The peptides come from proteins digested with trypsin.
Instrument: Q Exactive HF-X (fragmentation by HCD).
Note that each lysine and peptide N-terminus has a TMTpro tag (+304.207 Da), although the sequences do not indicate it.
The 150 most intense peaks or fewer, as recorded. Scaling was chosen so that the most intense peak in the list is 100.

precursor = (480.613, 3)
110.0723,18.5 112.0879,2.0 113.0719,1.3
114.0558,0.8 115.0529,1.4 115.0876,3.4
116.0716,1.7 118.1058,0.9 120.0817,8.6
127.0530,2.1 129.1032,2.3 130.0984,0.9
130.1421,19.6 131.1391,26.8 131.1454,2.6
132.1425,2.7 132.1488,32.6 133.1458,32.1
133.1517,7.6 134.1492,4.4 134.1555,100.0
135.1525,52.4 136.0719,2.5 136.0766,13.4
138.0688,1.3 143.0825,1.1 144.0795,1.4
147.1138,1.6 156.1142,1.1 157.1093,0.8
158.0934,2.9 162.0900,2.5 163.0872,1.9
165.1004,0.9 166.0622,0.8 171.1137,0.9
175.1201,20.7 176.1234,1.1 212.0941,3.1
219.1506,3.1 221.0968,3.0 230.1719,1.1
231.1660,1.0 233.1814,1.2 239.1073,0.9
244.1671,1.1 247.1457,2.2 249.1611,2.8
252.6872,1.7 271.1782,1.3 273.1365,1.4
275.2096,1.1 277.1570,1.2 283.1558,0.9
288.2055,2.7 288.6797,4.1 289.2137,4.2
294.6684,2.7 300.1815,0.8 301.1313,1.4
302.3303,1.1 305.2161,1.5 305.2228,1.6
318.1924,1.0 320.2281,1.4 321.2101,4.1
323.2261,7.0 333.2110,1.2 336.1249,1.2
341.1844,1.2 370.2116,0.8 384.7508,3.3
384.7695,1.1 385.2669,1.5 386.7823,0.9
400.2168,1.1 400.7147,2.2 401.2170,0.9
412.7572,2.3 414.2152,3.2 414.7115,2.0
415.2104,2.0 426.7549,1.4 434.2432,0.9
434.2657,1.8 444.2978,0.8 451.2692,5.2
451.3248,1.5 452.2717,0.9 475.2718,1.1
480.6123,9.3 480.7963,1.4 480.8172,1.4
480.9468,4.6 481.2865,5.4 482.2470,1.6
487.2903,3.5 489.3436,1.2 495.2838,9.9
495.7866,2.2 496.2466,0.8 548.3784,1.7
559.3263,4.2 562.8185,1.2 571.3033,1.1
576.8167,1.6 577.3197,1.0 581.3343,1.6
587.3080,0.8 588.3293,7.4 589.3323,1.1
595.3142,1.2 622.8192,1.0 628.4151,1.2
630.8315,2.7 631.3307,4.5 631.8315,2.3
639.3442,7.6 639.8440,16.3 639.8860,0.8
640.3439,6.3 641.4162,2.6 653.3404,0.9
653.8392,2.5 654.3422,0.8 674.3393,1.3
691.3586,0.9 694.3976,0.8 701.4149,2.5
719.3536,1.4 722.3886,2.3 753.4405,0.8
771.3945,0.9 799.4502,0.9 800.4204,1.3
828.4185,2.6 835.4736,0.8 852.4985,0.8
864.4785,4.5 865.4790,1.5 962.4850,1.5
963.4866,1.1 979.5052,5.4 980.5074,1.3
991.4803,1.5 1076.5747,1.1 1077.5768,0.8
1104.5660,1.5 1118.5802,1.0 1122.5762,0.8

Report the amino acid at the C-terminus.
It is arginine (R).

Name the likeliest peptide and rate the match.
RDYLHYIR
How sure: very strong

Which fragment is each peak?
- 175.1201: y1
- 288.2055: y2
- 451.2692: y3
- 588.3293: y4
- 294.6684: y4++
- 701.4149: y5
- 864.4785: y6
- 979.5052: y7
- 231.1660: b1++
- 288.6797: b2++
- 370.2116: b3++
- 852.4985: b4
- 426.7549: b4++
- 495.2838: b5++
- 576.8167: b6++
- 157.1093: y1-H2O
- 158.0934: y1-NH3
- 271.1782: y2-NH3
- 434.2432: y3-NH3
- 571.3033: y4-NH3
- 962.4850: y7-NH3
- 559.3263: b2-NH3
- 722.3886: b3-NH3
- 835.4736: b4-NH3
- 480.6123: precursor+++
- 249.1611: internal YL-CO
- 273.1365: internal HY-CO
- 277.1570: internal YL
- 301.1313: internal HY
- 414.2152: internal YLH
- 110.0723: Imm-H
- 112.0879: Imm-R-NH3
- 136.0766: Imm-Y
- 305.2161: tag ion
- 130.1421: tag reporter
- 131.1391: tag reporter
- 131.1454: tag reporter
- 132.1425: tag reporter
- 132.1488: tag reporter
- 133.1458: tag reporter
- 133.1517: tag reporter
- 134.1492: tag reporter
- 134.1555: tag reporter
- 135.1525: tag reporter
- 176.1234: y1 M+1
- 452.2717: y3 M+1
- 480.9468: precursor+++ M+1
- 495.7866: b5++ M+1
- 577.3197: b6++ M+1
- 589.3323: y4 M+1
- 865.4790: y6 M+1
- 963.4866: y7-NH3 M+1
- 980.5074: y7 M+1

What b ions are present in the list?
b1, b2, b3, b4, b5 and b6.